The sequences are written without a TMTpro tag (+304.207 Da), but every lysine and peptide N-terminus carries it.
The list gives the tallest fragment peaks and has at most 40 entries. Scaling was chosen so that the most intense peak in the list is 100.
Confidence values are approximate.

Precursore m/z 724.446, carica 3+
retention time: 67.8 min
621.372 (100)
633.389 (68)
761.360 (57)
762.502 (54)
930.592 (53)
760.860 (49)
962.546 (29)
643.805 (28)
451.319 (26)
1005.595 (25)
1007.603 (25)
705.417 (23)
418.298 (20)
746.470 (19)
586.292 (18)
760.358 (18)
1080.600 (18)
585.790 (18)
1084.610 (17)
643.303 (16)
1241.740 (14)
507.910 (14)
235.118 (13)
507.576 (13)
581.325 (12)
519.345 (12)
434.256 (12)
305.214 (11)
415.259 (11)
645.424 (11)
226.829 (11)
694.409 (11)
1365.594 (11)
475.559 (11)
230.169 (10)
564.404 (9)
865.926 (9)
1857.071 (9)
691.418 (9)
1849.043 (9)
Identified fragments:
| m/z | ion |
|---|---|
| 451.319 | y1 |
| 564.404 | y2 |
| 762.502 | y4 |
| 930.592 | y6 |
| 434.256 | b1 |
| 581.325 | b2 |
| 694.409 | b3 |
| 1241.740 | b5 |
| 621.372 | b5++ |
| 705.417 | b7++ |
| 305.214 | whole tag |
Ranked matches:
1) EFIKDPAPTLK (near certain, 99%)
Modified residues: only the fixed ones; Theoretical neutral mass: 2170.3183 Da; Cleavages seen: 7 of 10; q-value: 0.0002

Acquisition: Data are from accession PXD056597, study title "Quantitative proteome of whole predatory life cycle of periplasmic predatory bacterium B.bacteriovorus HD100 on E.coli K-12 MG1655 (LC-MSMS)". The biological material was derived from Bdellovibrio bacteriovorus HD100. The digestion used trypsin. Mass spectrometer used: Orbitrap Fusion Lumos.